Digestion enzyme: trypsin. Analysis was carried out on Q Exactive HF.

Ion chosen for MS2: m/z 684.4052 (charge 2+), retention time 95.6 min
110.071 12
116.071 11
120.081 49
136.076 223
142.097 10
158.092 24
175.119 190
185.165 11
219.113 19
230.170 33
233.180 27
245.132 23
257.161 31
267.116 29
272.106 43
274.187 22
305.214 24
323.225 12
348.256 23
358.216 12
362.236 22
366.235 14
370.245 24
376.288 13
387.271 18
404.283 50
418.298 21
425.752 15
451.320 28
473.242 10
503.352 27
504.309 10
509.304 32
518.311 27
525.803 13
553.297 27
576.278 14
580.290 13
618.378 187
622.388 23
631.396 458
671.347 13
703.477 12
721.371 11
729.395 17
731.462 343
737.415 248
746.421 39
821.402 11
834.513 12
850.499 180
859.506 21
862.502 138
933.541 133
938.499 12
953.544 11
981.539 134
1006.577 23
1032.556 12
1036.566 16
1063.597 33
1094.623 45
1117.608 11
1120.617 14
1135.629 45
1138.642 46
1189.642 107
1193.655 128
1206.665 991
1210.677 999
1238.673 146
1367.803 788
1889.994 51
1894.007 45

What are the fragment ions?
175.12 y1, 274.19 y2, 387.27 y3, 518.31 y4, 631.40 y5, 746.42 y6, 859.51 y7, 1006.58 y8, 362.24 b1, 509.30 b2, 622.39 b3, 737.42 b4, 850.50 b5, 981.54 b6, 1094.62 b7, 158.09 y1-17, 257.16 y2-17, 370.25 y3-17, 729.40 y6-17, 953.54 a6, 1367.80 p, 358.22 int LML, 473.24 int LDLM, 120.08 Imm-F, 305.21 whole tag

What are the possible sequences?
{"(tmtpro)-GFLDLMLVR": "very high, 99%"}

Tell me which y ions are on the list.
y1, y2, y3, y4, y5, y6, y7 and y8.